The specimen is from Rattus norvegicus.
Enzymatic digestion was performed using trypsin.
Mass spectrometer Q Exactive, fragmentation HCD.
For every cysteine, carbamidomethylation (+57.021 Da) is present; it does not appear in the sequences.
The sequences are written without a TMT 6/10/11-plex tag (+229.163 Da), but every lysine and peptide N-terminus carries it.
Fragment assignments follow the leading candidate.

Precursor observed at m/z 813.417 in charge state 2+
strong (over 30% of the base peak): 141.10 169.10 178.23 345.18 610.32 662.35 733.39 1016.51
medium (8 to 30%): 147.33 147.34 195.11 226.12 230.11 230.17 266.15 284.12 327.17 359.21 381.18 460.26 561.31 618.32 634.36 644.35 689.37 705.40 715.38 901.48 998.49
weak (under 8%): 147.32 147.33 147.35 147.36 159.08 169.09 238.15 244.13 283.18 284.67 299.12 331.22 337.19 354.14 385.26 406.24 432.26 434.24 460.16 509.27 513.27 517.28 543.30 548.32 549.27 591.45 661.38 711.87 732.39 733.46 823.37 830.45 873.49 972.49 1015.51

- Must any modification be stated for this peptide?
  Negative.

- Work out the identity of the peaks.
  - int AP-CO, 141.10
- y2-H2O, 159.08
- int AP, 169.10
- int PP, 195.11
- int PAG, 226.12
- y3-H2O, 230.11
- cleaved tag, 230.17
- int PPA, 266.15
- int PAD, 284.12
- y4-H2O, 327.17
- a1, 331.22
- int PAPA, 337.19
- y4, 345.18
- b1, 359.21
- int PADP, 381.18
- a2, 432.26
- int PPAPA, 434.24
- b2, 460.26
- y6, 513.27
- b3-H2O, 543.30
- int PADPPA, 549.27
- b3, 561.31
- y7, 610.32
- a4, 634.36
- b4-H2O, 644.35
- b4, 662.35
- a5, 705.40
- b5-H2O, 715.38
- b5, 733.39
- b6, 830.45
- a7, 873.49
- b7, 901.48
- b8-H2O, 998.49
- b8, 1016.51

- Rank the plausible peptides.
  ETTTAPADPPAPAGT (firm)